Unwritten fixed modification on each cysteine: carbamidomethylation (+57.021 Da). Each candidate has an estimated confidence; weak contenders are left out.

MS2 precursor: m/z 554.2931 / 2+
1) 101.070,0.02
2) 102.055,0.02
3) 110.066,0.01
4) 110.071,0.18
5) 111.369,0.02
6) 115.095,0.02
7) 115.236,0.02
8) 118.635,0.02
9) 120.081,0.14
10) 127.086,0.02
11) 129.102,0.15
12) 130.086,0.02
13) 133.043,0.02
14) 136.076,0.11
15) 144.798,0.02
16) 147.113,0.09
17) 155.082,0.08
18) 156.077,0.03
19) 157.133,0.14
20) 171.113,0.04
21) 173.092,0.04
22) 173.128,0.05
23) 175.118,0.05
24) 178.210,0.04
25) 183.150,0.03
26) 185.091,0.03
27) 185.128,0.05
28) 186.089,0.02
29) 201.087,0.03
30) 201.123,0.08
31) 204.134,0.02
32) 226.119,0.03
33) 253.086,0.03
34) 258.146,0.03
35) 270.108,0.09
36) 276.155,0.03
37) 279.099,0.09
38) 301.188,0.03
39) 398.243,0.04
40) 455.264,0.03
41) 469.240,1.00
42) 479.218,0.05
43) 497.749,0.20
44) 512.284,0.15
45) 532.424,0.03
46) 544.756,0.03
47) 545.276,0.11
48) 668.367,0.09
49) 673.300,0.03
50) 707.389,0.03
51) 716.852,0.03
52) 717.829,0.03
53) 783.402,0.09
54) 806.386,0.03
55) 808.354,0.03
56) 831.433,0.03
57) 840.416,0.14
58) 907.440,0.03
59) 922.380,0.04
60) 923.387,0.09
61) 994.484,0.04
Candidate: LGPGDGVGGPPGK - secure
Modified residues: none
Theoretical neutral mass: 1106.5720 Da
Share of listed intensity explained: 58%
Cleavages seen: 11 of 12
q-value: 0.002
Order taken from the database: G6-V7
Peak annotations:
  127.09 GP-CO internal
  129.10 y1-H2O+
  130.09 y1-NH3+
  147.11 y1+
  155.08 GP internal
  171.11 b2+
  204.13 y2+
  270.11 PGD internal
  301.19 y3+
  398.24 y4+
  455.26 y5+
  469.24 y11++
  479.22 b6-H2O+
  497.75 y12++
  512.28 y6+
  545.28 precursor-H2O++
  668.37 y8+
  783.40 y9+
  840.42 y10+
  994.48 y12+

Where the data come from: Instrument used: Orbitrap Fusion ETD. Fragmentation used: HCD. The sample consists of synthetic peptides.